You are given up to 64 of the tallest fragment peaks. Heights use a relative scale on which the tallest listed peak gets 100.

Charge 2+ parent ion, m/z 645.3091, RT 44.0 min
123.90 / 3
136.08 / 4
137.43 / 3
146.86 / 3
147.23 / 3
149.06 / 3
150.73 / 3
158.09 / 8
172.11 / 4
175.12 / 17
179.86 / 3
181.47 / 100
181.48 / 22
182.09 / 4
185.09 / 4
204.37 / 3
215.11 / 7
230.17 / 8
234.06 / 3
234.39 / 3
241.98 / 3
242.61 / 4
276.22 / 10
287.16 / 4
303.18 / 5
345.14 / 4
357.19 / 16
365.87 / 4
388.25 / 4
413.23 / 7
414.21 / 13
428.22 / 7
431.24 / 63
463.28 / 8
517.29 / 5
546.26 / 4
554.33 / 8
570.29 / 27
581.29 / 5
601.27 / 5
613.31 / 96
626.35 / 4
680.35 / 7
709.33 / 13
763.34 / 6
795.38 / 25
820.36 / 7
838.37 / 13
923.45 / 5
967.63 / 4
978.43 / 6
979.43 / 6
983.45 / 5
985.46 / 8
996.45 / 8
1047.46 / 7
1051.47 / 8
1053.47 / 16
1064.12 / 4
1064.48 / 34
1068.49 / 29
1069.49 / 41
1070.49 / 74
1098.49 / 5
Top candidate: (+304.21)-M(+15.99)EYDQAGR
How sure: 99%
Also possible: none
Modified residues: a TMTpro tag on the N-terminus and oxidation on M1
Chemical formula: C47[13C]7H85N13[15N]2O19S
Theoretical neutral mass: 1288.6042 Da
Error: -0.5 ppm
Intensity explained: 36%
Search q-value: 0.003
Observed mass: 1288.604 Da
Order taken from the database: A6-G7
Peak identities:
136.08,immonium Y
158.09,y1-NH3
175.12,y1
215.11,y2-NH3
303.18,y3
413.23,y4-H2O
414.21,y4-NH3
431.24,y4
517.29,b2-CH4SO
546.26,y5
581.29,b2
613.31,precursor-CH4SO^2+
680.35,b3-CH4SO
709.33,y6
795.38,b4-CH4SO
820.36,y7-H2O
838.37,y7
923.45,b5-CH4SO

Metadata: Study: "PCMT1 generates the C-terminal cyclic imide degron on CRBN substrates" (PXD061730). Species listed for the study: Homo sapiens and Mus musculus. Conditions of this sample: run type: fraction series; material: hippocampus; tmt channels: wild type and Crbn knockout mice (4 each); fraction: 10. The proteins underwent trypsin digestion. Run on Orbitrap Eclipse, fragmented with HCD.